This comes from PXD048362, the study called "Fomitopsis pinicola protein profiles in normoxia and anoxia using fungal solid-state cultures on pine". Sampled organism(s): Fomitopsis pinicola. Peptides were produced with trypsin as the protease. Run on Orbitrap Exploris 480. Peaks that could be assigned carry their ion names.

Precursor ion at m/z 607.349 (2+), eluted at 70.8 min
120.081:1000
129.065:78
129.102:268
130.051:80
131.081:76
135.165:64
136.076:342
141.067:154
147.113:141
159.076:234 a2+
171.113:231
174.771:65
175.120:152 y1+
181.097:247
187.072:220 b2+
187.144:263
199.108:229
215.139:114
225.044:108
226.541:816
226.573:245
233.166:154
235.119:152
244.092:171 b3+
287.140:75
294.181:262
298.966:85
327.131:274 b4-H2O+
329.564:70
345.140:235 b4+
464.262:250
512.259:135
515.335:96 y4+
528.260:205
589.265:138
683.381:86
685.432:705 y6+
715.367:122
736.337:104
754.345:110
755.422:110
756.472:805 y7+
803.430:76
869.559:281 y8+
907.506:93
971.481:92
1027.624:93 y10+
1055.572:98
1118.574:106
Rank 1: DAGTIAGLQVLR (confidence 99%)
Share of listed intensity explained: 32%
Bonds covered: 7 of 11
Measured neutral mass: 1212.683 Da
Residues whose order the peaks leave open: D1-A2, G7-L8, Q9-L11